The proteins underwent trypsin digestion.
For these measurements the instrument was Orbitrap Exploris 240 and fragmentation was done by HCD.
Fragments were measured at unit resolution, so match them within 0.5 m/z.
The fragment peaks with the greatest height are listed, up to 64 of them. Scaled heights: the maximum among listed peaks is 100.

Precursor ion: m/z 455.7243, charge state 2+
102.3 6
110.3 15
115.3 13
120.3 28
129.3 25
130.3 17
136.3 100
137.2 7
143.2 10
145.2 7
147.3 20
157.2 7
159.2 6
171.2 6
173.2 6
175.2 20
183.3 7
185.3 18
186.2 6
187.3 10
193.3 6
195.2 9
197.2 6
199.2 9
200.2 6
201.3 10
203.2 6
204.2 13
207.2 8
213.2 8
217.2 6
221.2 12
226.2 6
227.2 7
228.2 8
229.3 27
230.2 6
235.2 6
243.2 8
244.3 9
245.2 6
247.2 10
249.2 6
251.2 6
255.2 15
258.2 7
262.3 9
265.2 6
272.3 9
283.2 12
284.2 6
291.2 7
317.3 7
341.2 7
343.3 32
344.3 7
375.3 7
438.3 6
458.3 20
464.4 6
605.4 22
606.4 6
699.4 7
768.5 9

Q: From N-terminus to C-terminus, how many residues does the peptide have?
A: 8 residues.

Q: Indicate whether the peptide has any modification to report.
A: No.

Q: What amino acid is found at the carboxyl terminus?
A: It is arginine (R).

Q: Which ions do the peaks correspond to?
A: 175.2 y1, 272.3 y2, 343.3 y3, 458.3 y4, 605.4 y5, 768.5 y6, 143.2 b2, 157.2 y1-H2O, 255.2 y2-NH3, 115.3 a2, 120.3 immonium F, 136.3 immonium Y, 606.4 y5 isotope

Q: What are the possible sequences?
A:
1. AAYFDAPR: 99%

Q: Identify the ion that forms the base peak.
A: m/z: 136.3 | Ion: immonium Y | Description: the immonium ion of tyrosine

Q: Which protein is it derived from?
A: Vesicular integral-membrane protein VIP36 isoform X1 (552816, A0A7M7M5L3), residues 286 to 293.

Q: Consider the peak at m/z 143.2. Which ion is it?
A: m/z 143.2 = b2; the first 2 residues (AA), charge 1+.

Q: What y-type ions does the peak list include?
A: y1, y2, y3, y4, y5 and y6.